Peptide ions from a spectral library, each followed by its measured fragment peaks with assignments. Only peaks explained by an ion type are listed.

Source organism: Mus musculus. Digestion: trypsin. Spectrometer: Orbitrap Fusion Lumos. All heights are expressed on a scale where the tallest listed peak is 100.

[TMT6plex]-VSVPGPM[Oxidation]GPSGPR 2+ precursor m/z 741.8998
175.1186	2	y1
230.1699	34	cleaved tag
255.1449	3	y2-NH3
272.1714	3	y2
301.2433	19	a1
312.1660	3	y3-NH3
329.1929	5	y3
329.2383	20	b1
388.2752	6	a2
398.2598	4	b2-H2O
416.2702	37	b2
484.7348	2	y10(2+)
487.3437	24	a3
497.3279	6	b3-H2O
513.2783	2	y5
515.3384	24	b3
553.2719	2	y6-NH3
570.2989	7	y6
669.4125	8	b5
709.9007	100	p-CH4SO(2+)
750.3890	4	y8-CH4SO
807.4095	4	y9-CH4SO
849.5012	4	b7-CH4SO
904.4626	52	y10-CH4SO
906.5219	4	b8-CH4SO
968.4611	8	y10
1003.5306	6	y11-CH4SO
1090.5626	28	y12-CH4SO
1154.5576	2	y12
Certainty: 85%
Other contenders: [TMT6plex]-VSVPGP[Oxidation]MGPSGPR, 10%

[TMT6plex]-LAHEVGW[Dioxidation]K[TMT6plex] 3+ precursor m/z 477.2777
102.0546	12	imm E
110.0709	45	imm H
209.1028	2	internal AH
230.1690	47	cleaved tag
315.2587	12	a1
338.1454	3	internal AHE
343.2534	26	b1
376.2751	25	y1
386.2954	12	a2
414.2906	100	b2
523.3542	38	a3
551.3494	76	b3
577.3172	14	y2-NH3
594.3452	6	y2
651.3654	40	y3
652.3968	9	a4
680.3918	29	b4
750.4338	17	y4
879.4826	3	y5
Certainty: 90%

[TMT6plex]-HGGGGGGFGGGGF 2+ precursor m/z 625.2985
120.0805	58	imm F
166.0859	48	y1
172.0713	7	internal GGG
205.0968	5	y2-H2O
223.1073	31	y2
229.0928	8	internal GGGG
230.1699	45	cleaved tag
262.1184	4	y3-H2O
280.1288	5	y3
319.1397	8	y4-H2O
326.6714	51	b6(2+)
339.2339	10	a1
355.1822	71	b7(2+)
367.2289	23	b1
394.1712	4	y5
424.2509	5	b2
428.7164	13	b8(2+)
448.2219	7	b9-H2O(2+)
457.2273	27	b9(2+)
476.7324	4	b10-H2O(2+)
481.2716	8	b3
485.7380	13	b10(2+)
505.2436	5	b11-H2O(2+)
538.2937	11	b4
595.3146	9	b5
652.3359	21	b6
681.3629	18	a7
709.3575	100	b7
828.4315	32	a8
856.4256	18	b8
885.4524	4	a9
913.4472	12	b9
942.4741	4	a10
970.4697	9	b10
999.4955	4	a11
1027.4912	4	b11
1084.5096	3	b12
Certainty: 99%

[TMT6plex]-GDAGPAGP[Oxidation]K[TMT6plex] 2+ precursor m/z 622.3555
230.1698	100	cleaved tag
287.1915	4	b1
376.2752	6	y1
402.2178	26	b2
473.2544	6	b3
489.3223	7	y2
530.2770	15	b4
546.3437	12	y3
670.3702	5	a6
698.3640	5	b6
714.4341	6	y5
727.3936	5	a7
755.3867	6	b7
771.4549	9	y6
842.4919	12	y7
Certainty: 90%